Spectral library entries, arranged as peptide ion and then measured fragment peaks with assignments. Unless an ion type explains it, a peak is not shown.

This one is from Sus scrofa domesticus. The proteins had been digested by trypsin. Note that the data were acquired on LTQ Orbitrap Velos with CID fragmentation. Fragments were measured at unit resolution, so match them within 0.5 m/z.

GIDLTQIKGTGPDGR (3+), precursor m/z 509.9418
171.05   27 (b2)
232.18   35 (y2)
286.27   32 (b3)
399.21   22 (b4)
565.47   257 (y11^2)
621.96   151 (y12^2)
659.40   57 (y7)
670.55   266 (y13-H2O^2)
679.50   999 (y13^2)
Confidence: secure

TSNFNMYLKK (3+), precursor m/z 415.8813
136.13   39 (imm Y)
161.16   46 (a2)
189.05   81 (b2)
388.36   114 (y3)
472.43   225 (y7^2)
529.48   999 (y8^2)
551.42   92 (y4)
552.45   21 (y4 iso1)
564.12   104 (b5 or y9-H2O^2)
573.03   489 (y9^2)
Confidence: secure

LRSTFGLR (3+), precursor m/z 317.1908
120.13   158 (imm F)
175.13   66 (y1)
229.67   35 (b4^2)
246.78   192 (y4^2)
345.33   999 (y3)
458.32   220 (b4)
459.22   39 (b4 iso1)
492.36   68 (y4)
493.35   23 (y4 iso1)
605.37   32 (b5)
Confidence: secure

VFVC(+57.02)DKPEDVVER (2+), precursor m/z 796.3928
247.27   34 (b2)
346.25   37 (b3)
386.26   32 (y3-NH3)
403.34   39 (y3)
502.31   267 (y4)
503.31   73 (y4 iso1)
617.29   99 (y5)
621.28   78 (b5)
622.26   28 (b5 iso1)
623.93   308 (y10^2)
673.49   434 (y11^2)
731.37   30 (b6-H2O)
843.48   999 (y7)
844.44   471 (y7 iso1)
971.59   292 (y8)
972.51   171 (y8 iso1)
975.52   46 (b8)
1086.59   192 (y9)
1087.57   72 (y9 iso1)
1090.51   88 (b9)
1246.58   123 (y10)
1247.58   74 (y10 iso1)
1345.76   32 (y11)
1346.75   27 (y11 iso1)
Confidence: secure

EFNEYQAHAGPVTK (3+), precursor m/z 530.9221
355.33   111 (y7^2)
390.91   886 (y8^2)
439.15   303 (y12^3)
444.36   64 (y4)
454.97   855 (y9^2)
501.22   106 (y5)
536.50   999 (y10^2)
572.44   128 (y6)
601.05   693 (y11^2)
658.09   544 (y12^2)
709.40   72 (y7)
Confidence: secure